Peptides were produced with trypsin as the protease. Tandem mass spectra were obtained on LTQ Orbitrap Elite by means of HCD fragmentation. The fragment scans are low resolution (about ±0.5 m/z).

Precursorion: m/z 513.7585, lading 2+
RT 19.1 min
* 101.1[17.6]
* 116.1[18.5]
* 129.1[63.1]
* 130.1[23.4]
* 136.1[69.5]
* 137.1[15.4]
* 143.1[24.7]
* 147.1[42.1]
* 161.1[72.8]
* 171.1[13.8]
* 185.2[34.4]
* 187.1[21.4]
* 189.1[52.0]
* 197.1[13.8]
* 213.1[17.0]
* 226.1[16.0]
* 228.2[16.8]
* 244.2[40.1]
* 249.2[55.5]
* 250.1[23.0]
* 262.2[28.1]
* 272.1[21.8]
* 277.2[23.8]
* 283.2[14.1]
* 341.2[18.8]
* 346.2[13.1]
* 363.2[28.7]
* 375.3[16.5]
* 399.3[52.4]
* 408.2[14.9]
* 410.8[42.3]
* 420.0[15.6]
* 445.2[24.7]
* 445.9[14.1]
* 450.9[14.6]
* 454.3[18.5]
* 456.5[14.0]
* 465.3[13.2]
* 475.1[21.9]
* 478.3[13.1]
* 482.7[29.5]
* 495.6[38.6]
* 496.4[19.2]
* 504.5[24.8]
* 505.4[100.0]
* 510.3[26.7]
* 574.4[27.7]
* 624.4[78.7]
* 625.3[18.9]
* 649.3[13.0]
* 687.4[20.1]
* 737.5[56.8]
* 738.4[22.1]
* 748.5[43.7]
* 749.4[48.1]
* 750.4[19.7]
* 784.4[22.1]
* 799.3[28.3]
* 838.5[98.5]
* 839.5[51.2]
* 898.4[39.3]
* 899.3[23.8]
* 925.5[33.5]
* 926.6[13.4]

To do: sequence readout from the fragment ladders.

Converting the precursor at m/z 513.7585 (2+) to neutral mass gives 1025.502 Da.

y series, C-terminal residue first, counted from water plus a proton (19.018):
y1 147.1: +128.1 = K/Q
y3 363.2: +216.1 = a gap that could be C + L/I, or D + T, or E + S
y4 510.3: +147.1 = F
y5 624.4: +114.1 = N
y6 737.5: +113.1 = L/I
y7 838.5: +101.0 = T
y8 925.5: +87.0 = S
Step from the last y ion to MH+: 101.0 = T

Together the steps give TSTLNF<216.1>(K/Q), with each open stretch written as its mass. Leu and Ile weigh the same, so both are written L.

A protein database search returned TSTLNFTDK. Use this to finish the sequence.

Gap 216.1 -> TD (216.075)
Peptide mass: 1025.503 Da (calculated).

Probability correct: 0.99
Fragment ions: y7 = 838.5, y5 = 624.4, a2 = 161.1, y1-18 = 129.1, y6 = 737.5, b2 = 189.1, y7 13C = 839.5, y1 = 147.1, y8 = 925.5, y3 = 363.2, y2 or a3 = 262.2, y4 = 510.3, y6 13C = 738.4, b3-18 = 272.1, y5 13C = 625.3, a4 = 375.3, b2-18 = 171.1, y8 13C = 926.6, y3-17 = 346.2